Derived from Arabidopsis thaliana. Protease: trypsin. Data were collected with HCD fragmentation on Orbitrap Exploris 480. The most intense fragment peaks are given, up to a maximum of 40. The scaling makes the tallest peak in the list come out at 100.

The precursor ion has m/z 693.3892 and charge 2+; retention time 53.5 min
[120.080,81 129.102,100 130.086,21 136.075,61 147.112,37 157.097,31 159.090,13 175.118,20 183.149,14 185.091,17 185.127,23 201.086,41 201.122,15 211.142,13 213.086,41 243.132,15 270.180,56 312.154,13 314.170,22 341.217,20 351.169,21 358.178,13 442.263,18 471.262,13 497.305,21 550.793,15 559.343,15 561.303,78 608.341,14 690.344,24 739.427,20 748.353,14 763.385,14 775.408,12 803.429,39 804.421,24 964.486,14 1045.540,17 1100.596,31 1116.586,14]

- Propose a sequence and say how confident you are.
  {"GVLAEILEPIM[+15.9949]GK": 0.99}

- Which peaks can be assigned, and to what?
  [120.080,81[none] 129.102,100[a(2)] 130.086,21[y(1)-NH3] 136.075,61[none] 147.112,37[y(1)] 157.097,31[b(2)] 159.090,13[none] 175.118,20[none] 183.149,14[PI-CO internal] 185.091,17[none] 185.127,23[LA internal] 201.086,41[AE internal] 201.122,15[none] 211.142,13[PI internal] 213.086,41[none] 243.132,15[EI internal] 270.180,56[b(3)] 312.154,13[none] 314.170,22[LAE internal] 341.217,20[b(4)] 351.169,21[y(3)] 358.178,13[PIM[+15.9949] internal] 442.263,18[none] 471.262,13[none] 497.305,21[y(5)-CH4SO] 550.793,15[none] 559.343,15[none] 561.303,78[y(5)] 608.341,14[none] 690.344,24[y(6)] 739.427,20[y(7)-CH4SO] 748.353,14[none] 763.385,14[none] 775.408,12[none] 803.429,39[y(7)] 804.421,24[none] 964.486,14[none] 1045.540,17[none] 1100.596,31[none] 1116.586,14[y(10)]]

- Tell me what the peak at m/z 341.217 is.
  The peak at m/z 341.217 comes from b(4), that is, the first 4 residues (GVLA), charge 1+.